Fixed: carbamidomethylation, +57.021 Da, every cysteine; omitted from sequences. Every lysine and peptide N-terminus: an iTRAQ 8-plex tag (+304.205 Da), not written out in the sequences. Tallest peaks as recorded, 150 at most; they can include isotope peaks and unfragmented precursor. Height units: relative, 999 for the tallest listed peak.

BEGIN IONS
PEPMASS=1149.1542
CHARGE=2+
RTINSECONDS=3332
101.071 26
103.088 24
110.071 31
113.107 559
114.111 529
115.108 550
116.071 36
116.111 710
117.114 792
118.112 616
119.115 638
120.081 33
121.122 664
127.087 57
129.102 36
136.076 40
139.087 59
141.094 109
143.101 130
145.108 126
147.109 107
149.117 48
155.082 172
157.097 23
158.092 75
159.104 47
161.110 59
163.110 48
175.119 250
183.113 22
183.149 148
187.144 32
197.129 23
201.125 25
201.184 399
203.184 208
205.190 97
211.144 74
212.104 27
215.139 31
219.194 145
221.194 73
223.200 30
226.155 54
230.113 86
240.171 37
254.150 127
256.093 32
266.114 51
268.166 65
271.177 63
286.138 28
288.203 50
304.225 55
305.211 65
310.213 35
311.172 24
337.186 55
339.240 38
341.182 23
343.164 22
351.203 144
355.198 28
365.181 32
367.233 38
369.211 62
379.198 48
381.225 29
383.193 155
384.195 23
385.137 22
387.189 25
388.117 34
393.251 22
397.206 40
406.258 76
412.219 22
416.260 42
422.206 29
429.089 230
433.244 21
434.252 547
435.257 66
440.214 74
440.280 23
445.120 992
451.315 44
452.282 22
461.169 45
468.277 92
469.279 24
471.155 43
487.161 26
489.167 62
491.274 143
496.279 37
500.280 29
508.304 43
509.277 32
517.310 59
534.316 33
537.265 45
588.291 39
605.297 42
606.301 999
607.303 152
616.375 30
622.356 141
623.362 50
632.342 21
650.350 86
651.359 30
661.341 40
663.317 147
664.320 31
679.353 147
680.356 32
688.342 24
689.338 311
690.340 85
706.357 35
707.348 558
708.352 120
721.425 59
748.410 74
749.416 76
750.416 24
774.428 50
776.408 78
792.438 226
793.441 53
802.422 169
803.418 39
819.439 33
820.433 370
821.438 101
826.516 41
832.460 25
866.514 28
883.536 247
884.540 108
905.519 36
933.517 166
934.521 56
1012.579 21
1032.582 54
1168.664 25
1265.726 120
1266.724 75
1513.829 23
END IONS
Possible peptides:
  EGDTIIVPGVEGPIVTQIR | 0.99
Modified residues: only the fixed ones
Calculated mass: 2296.2945 Da
Error: -0.3 ppm
Cleavages seen: 16 of 18
Annotation:
101.071	Q immonium
113.107	reporter ion
114.111	reporter ion
115.108	reporter ion
116.111	reporter ion
117.114	reporter ion
118.112	reporter ion
119.115	reporter ion
121.122	reporter ion
158.092	y1-NH3
175.119	y1
254.150	internal VPG
268.166	internal GPI
271.177	y2-NH3
286.138	internal GVE
288.203	y2
305.211	whole tag
310.213	internal IVP
343.164	internal GVEG
367.233	internal IVPG
383.193	internal PGVE
384.195	internal PGVE+i
387.189	internal GDTI
397.206	internal EGPI
406.258	a1
416.260	y3
434.252	b1
435.257	b1+i
440.214	internal PGVEG
491.274	b2
500.280	y4-NH3
517.310	y4
537.265	internal PGVEGP
588.291	b3-H2O
606.301	b3
607.303	b3+i
616.375	y5
679.353	a4
680.356	a4+i
689.338	b4-H2O
690.340	b4-H2O+i
707.348	b4
708.352	b4+i
792.438	a5
793.441	a5+i
802.422	b5-H2O
803.418	b5-H2O+i
820.433	b5
821.438	b5+i
826.516	y7
866.514	y8-NH3
883.536	y8
884.540	y8+i
905.519	a6
933.517	b6
934.521	b6+i
1012.579	y9
1032.582	b7
1168.664	y11
1265.726	y12
1266.724	y12+i

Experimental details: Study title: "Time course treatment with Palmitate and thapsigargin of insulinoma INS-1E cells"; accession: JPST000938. The biological material was derived from Rattus rattus. The sample: material: INS-1E insulinoma cells; strain: INS-1E. Digestion: trypsin. Tandem mass spectra were obtained on LTQ Orbitrap Velos by means of HCD fragmentation.